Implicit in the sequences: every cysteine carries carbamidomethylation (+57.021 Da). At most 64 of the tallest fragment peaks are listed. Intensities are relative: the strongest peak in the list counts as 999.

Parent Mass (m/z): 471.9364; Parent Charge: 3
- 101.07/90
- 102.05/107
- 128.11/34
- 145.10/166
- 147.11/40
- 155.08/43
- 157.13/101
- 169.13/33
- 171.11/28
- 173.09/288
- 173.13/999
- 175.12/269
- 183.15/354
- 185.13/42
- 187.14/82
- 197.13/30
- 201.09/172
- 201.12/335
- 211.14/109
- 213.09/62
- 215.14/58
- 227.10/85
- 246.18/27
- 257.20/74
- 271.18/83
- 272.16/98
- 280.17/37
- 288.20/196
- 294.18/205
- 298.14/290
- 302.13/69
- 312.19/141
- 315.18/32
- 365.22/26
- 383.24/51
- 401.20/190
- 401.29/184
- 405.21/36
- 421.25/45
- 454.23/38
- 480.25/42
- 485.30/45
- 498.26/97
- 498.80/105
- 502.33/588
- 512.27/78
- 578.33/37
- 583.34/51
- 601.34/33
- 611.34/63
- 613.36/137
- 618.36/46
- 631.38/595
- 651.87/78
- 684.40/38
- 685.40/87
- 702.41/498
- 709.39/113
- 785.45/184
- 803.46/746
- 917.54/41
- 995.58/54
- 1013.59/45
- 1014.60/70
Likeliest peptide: TVAEPITAETILR (0.99)
Modifications: none | Chemical formula: C62H108N16O21 | Calculated monoisotopic mass: 1412.7875 Da | Precursor error: -0.1 ppm | Bonds covered: 11 of 12 | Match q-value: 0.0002 | Protein match: isopentenyl-diphosphate Delta-isomerase (SMACR_04800, A0A8S9A3L4) | Residues: 8-20 | Protein's organism: Sordaria macrospora | Precursor neutral mass: 1412.787 Da | Termini: one end was not made by the enzyme | Order not shown by the fragments: T1-V2
Fragment matches:
ion	m/z
a2	173.13
y7	803.46
y5	631.38
y4	502.33
y6	702.41
internal PI-CO	183.15
b2	201.12
internal AEP	298.14
internal TA	173.09
y1	175.12
internal PIT-H2O	294.18
y2	288.20
b4	401.20
y3	401.29
y7-H2O	785.45
internal AE	201.09
internal TA-CO	145.10
internal PIT	312.19
y5-H2O	613.36
internal PI	211.14
imm. E	102.05
b3	272.16
b5	498.26
internal EP	227.10
y2-NH3	271.18
internal IT-CO	187.14
internal PITAE	512.27
internal TAE	302.13
b6	611.34
internal IT	215.14
y9-H2O	995.58
y9	1013.59
internal TA-H2O	155.08
b5-H2O	480.25
y6-H2O	684.40
internal IT-H2O	197.13
internal VA	171.11

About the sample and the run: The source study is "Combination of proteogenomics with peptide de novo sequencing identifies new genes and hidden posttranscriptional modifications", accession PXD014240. Organism of origin: Sordaria macrospora. Sample conditions: strain: R19027 (wild type); genotype: wild type; genome: PRJNA391581; material: mycelium; time: 7 days; medium: BMM liquid medium; method: trypsin digestion, pH 8. The proteins underwent trypsin digestion.